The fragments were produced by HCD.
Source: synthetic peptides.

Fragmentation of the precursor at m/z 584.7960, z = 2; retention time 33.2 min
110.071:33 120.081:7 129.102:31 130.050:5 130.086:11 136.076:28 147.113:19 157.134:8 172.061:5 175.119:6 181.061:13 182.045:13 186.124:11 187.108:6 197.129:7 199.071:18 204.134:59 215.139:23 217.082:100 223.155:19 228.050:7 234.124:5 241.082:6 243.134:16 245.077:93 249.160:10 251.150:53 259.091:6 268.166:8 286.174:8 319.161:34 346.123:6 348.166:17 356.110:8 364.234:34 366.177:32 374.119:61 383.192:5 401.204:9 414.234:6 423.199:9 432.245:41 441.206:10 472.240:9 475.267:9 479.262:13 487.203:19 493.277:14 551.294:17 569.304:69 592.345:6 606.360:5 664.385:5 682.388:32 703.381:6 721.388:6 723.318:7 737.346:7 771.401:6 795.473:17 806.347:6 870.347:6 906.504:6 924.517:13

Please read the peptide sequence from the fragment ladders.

With m/z 584.7960 and charge 2+, the precursor has a neutral mass of 1167.577 Da.

y series, read from the C-terminus, beginning at water plus a proton (19.018):
y1 147.113: +128.095 = K
y2 204.134: +57.021 = G
y3 319.161: +115.027 = D
y4 432.245: +113.084 = L/I
y5 569.304: +137.059 = H
y6 682.388: +113.084 = L/I
y7 795.473: +113.085 = L/I
y8 924.517: +129.044 = E
From: last y ion; to: whole peptide (MH+); difference: 244.07 = perhaps D + E (order unknown)

b series (read from the N-terminus; start 1.007, a proton):
b2 245.077: +244.070 = perhaps D + E, or M(+15.99) + P (order unknown)
b3 374.119: +129.042 = E
b4 487.203: +113.084 = L/I
b6 737.346: +250.143 = perhaps H + L/I (order unknown)

Combined: <244.070>ELLHLDGK. These steps give only the mass of each gap. L stands for leucine or isoleucine, which have the same mass.

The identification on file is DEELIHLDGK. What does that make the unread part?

244.070 = DE (calculated 244.070)
Peptide mass: 1167.577 Da (calculated).

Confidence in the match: 99%
Labelled peaks: 110.071 = imm H, 129.102 = y1-H2O, 130.086 = y1-NH3, 147.113 = y1, 186.124 = y2-H2O, 187.108 = y2-NH3, 204.134 = y2, 215.139 = int. EL-CO, 217.082 = a2, 223.155 = int. IH-CO, 241.082 = int. EE-H2O, 243.134 = int. EL, 245.077 = b2, 251.150 = int. IH, 259.091 = int. EE, 319.161 = y3, 346.123 = a3, 356.110 = b3-H2O, 364.234 = int. LIH, 366.177 = int. HLD, 374.119 = b3, 414.234 = y4-H2O, 423.199 = int. HLDG, 432.245 = y4, 479.262 = int. IHLD, 487.203 = b4, 493.277 = int. ELIH, 551.294 = y5-H2O, 569.304 = y5, 682.388 = y6, 737.346 = b6, 795.473 = y7, 906.504 = y8-H2O, 924.517 = y8